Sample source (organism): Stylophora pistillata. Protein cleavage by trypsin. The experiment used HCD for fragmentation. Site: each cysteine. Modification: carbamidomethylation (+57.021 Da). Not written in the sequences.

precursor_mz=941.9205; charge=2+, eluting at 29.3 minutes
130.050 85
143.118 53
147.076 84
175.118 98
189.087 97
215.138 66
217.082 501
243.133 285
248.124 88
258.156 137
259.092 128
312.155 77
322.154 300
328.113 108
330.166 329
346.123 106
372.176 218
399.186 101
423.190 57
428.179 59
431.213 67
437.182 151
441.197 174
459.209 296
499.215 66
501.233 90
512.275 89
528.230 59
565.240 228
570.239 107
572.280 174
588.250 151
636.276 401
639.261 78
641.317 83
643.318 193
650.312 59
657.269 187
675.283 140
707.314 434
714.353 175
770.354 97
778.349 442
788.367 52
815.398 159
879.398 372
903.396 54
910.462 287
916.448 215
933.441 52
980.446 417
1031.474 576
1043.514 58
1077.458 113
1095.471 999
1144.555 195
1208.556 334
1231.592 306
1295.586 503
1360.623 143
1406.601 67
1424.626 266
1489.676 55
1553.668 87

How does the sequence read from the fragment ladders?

With m/z 941.9205 and charge 2+, the precursor has a neutral mass of 1881.826 Da.

y-ion series, C-terminus onward, starting at 19.018 (water plus a proton):
y1 175.118: +156.100 = R
y2 322.154: +147.036 = M(+15.99)
y3 437.182: +115.028 = D
y4 565.240: +128.058 = Q
y5 636.276: +71.036 = A
y6 707.314: +71.038 = A
y7 778.349: +71.035 = A
y8 879.398: +101.049 = T
y9 980.446: +101.048 = T
y10 1095.471: +115.025 = D
y11 1208.556: +113.085 = L/I
y12 1295.586: +87.030 = S
y13 1424.626: +129.040 = E
y14 1553.668: +129.042 = E
Step from the last y ion to MH+: 329.17 = unidentified residues

b ladder, read from the N-terminal end, beginning with a proton (1.007):
b2 217.082: +216.075 = a mass that would fit D + T, or E + S
b3 330.166: +113.084 = L/I
b4 459.209: +129.043 = E
b5 588.250: +129.041 = E
b6 675.283: +87.033 = S
b7 788.367: +113.084 = L/I
b8 903.396: +115.029 = D

Together the steps give [216.075 Da]LEESLDTTAAAQDM[Oxidation]R, with each open stretch written as its mass. I and L are not distinguished.

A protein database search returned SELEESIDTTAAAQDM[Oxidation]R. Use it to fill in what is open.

- SE: calculated 216.075, observed 216.075
Total: 1881.826 Da calculated, 1881.826 Da from the precursor.

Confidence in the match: 0.99
Labelled peaks: 175.118 is y1; 322.154 is y2; 437.182 is y3; 565.240 is y4; 636.276 is y5; 707.314 is y6; 778.349 is y7; 879.398 is y8; 980.446 is y9; 1095.471 is y10; 1208.556 is y11; 1295.586 is y12; 1424.626 is y13; 1553.668 is y14; 217.082 is b2; 330.166 is b3; 459.209 is b4; 588.250 is b5; 675.283 is b6; 788.367 is b7; 903.396 is b8; 258.156 is y2-CH4SO; 572.280 is y5-CH4SO; 643.318 is y6-CH4SO; 714.353 is y7-CH4SO; 815.398 is y8-CH4SO; 916.448 is y9-CH4SO; 1031.474 is y10-CH4SO; 1077.458 is y10-H2O; 1144.555 is y11-CH4SO; 1231.592 is y12-CH4SO; 1489.676 is y14-CH4SO; 312.155 is b3-H2O; 441.197 is b4-H2O; 570.239 is b5-H2O; 657.269 is b6-H2O; 770.354 is b7-H2O; 189.087 is a2; 431.213 is a4; 215.138 is int. EL-CO; 243.133 is int. EL; 259.092 is int. EE; 328.113 is int. EES-H2O; 346.123 is int. EES; 372.176 is int. ELE